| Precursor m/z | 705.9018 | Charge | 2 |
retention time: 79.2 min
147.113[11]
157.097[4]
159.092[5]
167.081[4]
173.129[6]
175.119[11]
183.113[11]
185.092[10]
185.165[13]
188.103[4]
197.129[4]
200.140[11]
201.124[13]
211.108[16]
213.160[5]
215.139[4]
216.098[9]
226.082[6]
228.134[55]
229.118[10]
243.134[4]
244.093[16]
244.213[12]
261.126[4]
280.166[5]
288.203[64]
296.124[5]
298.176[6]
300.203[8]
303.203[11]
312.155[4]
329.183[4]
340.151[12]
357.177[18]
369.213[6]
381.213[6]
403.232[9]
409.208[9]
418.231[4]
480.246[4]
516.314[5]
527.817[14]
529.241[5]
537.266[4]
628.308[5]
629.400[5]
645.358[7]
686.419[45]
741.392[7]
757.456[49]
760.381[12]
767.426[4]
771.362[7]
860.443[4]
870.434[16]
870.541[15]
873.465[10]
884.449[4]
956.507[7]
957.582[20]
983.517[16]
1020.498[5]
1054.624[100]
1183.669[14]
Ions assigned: 175.119 [y(1)]; 288.203 [y(2)]; 403.232 [y(3)]; 516.314 [y(4)]; 629.400 [y(5)]; 686.419 [y(6)]; 757.456 [y(7)]; 870.541 [y(8)]; 1054.624 [y(10)]; 527.817 [y(10)++]; 1183.669 [y(11)]; 228.134 [b(2)]; 357.177 [b(3)]; 211.108 [b(2)-NH3]; 340.151 [b(3)-NH3]; 200.140 [a(2)]; 329.183 [a(3)]; 157.097 [internal-PS-CO]; 167.081 [internal-PS-H2O]; 173.129 [internal-SL-CO]; 183.113 [internal-SL-H2O]; 185.092 [internal-PS]; 201.124 [internal-SL]; 216.098 [internal-NE-CO]; 226.082 [internal-NE-H2O]; 229.118 [internal-ID]; 244.093 [internal-NE]; 280.166 [internal-PSL-H2O]; 298.176 [internal-PSL]; 369.213 [internal-PSLA]
Top hit: LNEPSLAGLIDIR
Conf.: 0.99
Competing matches: none in contention
Elemental formula: C62H107N17O20
Calculated mass: 1409.7878 Da
Mass error: +0.9 ppm
Intensity explained: 69%
Backbone bonds with an ion: 10 of 12
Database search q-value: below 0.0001
From protein: HEAT repeat domain containing protein (EHI_040260, C4M2F5)
Protein positions: 974-986
Measured neutral mass: 1409.789 Da
Looks chimeric with: VLDYHIELIM(ox)LDNLDGVK (3+, m/z 706.04): 147.113 [y(1)]; 213.160 [b(2)]; 303.203 [y(3)]; 418.231 [y(4)]; 628.308 [b(5)]; 645.358 [y(6)]; 741.392 [b(6)]; 760.381 [y(7)]; 870.434 [b(7)]; 873.465 [y(8)]; 983.517 [b(8)]; 1020.498 [y(9)]

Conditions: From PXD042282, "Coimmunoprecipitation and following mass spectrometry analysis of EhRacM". The sample derives from Entamoeba histolytica HM-1:IMSS. Sample details: strain: HM-1:IMSS; material: trophozoites; genotype: HA-EhRacM overexpression; treatment: DSP crosslinking; medium: BIS medium; extract: anti-HA co-immunoprecipitation eluate. Enzyme used for proteolysis: trypsin. Data were collected on Orbitrap Fusion Lumos.